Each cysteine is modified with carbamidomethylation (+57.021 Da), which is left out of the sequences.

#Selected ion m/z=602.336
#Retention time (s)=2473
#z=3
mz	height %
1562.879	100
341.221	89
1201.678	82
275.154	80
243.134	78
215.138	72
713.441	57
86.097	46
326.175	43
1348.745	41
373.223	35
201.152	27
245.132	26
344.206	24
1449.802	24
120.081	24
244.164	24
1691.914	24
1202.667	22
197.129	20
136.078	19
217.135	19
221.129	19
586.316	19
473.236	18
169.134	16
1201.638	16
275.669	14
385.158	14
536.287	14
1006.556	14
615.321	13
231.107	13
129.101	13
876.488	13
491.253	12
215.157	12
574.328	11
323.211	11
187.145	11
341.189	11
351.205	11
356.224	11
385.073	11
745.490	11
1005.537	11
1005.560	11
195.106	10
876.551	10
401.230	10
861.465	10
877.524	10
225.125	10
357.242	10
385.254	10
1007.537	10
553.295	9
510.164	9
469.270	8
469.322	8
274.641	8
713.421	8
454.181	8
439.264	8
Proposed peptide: IEITFPVEYPFKPPK
How sure: 0.99
Formula: C90H133N17O22; Calculated mass: 1803.9811 Da; Matched intensity: 63%; Bonds covered: 11 of 14; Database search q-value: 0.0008; Precursor neutral mass: 1803.986 Da
Labelled peaks:
m/z 244.164: y2+
m/z 341.221: y3+
m/z 469.322: y4+
m/z 713.441: y6+
m/z 876.488: y7+
m/z 1005.537: y8+
m/z 1201.678: y10+
m/z 1348.745: y11+
m/z 1449.802: y12+
m/z 1562.879: y13+
m/z 1691.914: y14+
m/z 243.134: b2+
m/z 356.224: b3+
m/z 323.211: y3-H2O+
m/z 225.125: b2-H2O+
m/z 439.264: b4-H2O+
m/z 586.316: b5-H2O+
m/z 215.138: a2+
m/z 169.134: int(PV-CO)
m/z 197.129: int(PV)
m/z 217.135: int(FP-CO)
m/z 245.132: int(FP)
m/z 326.175: int(PVE)
m/z 491.253: int(EITF)
m/z 536.287: int(YPFK)
m/z 86.097: Imm-L/I
m/z 120.081: Imm-F
m/z 136.078: Imm-Y

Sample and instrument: The origin of the sample is Schistosoma haematobium. Recorded for this sample: run type: fraction series; strain: Egyptian strain; extract: OFFGEL fraction, trypsin digest; fraction: 11. Digestion protease: trypsin. Data acquired on TripleTOF 5600.